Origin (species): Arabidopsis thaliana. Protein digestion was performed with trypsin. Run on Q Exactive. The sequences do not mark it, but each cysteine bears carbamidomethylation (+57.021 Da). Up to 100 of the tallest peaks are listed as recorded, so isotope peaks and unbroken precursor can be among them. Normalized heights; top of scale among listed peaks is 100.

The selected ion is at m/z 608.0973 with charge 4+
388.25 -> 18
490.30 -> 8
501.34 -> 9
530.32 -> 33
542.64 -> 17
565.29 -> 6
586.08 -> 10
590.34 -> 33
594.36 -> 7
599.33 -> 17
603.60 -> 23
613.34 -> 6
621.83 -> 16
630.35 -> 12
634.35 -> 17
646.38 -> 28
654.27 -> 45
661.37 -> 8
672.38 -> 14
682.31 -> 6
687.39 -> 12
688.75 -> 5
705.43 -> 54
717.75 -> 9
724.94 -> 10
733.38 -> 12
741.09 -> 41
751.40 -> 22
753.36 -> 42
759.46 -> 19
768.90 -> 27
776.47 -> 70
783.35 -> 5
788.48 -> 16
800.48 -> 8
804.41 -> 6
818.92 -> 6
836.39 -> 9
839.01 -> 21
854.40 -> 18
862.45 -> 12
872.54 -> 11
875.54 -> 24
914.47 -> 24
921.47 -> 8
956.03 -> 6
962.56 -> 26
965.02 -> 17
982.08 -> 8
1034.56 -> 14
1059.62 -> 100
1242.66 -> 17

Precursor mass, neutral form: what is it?
A neutral mass of 2428.360 Da follows from (m/z − 1.00728) × 4.

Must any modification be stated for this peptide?
The answer is no.

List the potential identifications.
AHASTEGVTKFLKPSVAGFLLQK (confident, 99%)

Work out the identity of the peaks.
490.30 int(TKFL)
501.34 y4
530.32 y10++
565.29 b11++
594.36 y11++
603.60 precursor-H2O++++
621.83 b12++
654.27 b7
705.43 y6
741.09 y21+++
753.36 b8
776.47 y7
788.48 y14++
818.92 b16-NH3++
836.39 b9-H2O
839.01 y15++
854.40 b9
875.54 y8
956.03 b19-H2O++
962.56 y9
965.02 b19++
1059.62 y10
1242.66 b12

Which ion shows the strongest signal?
The peak at m/z 1059.62 is the ion y10, which here means the last 10 residues (PSVAGFLLQK), charge 1+.

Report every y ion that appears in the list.
y4, y6, y7, y8, y9, y10, y11, y14, y15 and y21.

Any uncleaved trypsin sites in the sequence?
Yes, 1; the enzyme did not cut after K10.